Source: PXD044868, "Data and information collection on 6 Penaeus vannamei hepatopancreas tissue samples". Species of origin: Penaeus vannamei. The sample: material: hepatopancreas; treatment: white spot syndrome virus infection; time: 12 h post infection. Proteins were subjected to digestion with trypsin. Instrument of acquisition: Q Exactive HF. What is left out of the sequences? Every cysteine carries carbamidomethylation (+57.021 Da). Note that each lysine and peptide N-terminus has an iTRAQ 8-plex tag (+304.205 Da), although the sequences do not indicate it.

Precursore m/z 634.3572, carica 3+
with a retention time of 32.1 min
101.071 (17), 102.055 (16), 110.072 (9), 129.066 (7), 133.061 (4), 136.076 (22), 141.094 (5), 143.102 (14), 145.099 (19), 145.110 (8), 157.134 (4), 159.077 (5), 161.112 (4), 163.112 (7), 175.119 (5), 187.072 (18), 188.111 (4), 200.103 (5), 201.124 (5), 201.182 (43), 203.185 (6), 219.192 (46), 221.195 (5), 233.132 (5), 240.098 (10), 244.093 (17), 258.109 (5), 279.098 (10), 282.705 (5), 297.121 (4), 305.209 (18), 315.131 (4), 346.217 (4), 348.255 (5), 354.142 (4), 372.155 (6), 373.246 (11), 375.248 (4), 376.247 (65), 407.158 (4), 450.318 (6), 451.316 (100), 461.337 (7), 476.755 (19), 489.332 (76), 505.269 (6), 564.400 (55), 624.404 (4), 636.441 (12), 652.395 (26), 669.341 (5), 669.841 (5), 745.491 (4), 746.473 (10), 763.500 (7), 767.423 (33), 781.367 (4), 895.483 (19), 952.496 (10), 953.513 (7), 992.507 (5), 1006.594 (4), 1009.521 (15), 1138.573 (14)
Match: AIYDQGGEQALK
Probability: 99%
Molecular formula: C70[13C]14H137N21[15N]2O26; Theoretical neutral mass: 1900.0516 Da; Precursor mass error: -0.9 ppm; Intensity explained: 68%; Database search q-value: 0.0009; From protein: Heat shock protein 40 (C7M84_005222, A0A3G2YPU5); Protein positions: 62-73; Observed mass: 1900.050 Da
Marked peaks: 451.316 [y_1] | 564.400 [y_2] | 282.705 [y_2 2+] | 763.500 [y_4] | 1006.594 [y_7] | 376.247 [b_1] | 489.332 [b_2] | 652.395 [b_3] | 767.423 [b_4] | 895.483 [b_5] | 952.496 [b_6] | 1009.521 [b_7] | 1138.573 [b_8] | 746.473 [y_4-NH3] | 992.507 [b_7-NH3] | 348.255 [a_1] | 461.337 [a_2] | 624.404 [a_3] | 159.077 [int. GE-CO] | 187.072 [int. GE] | 200.103 [int. QA] | 240.098 [int. EQ-H2O] | 244.093 [int. DQ] | 258.109 [int. EQ] | 279.098 [int. YD] | 297.121 [int. GEQ-H2O] | 315.131 [int. GEQ] | 407.158 [int. YDQ] | 101.071 [immonium Q] | 102.055 [immonium E] | 136.076 [immonium Y] | 305.209 [cleaved tag]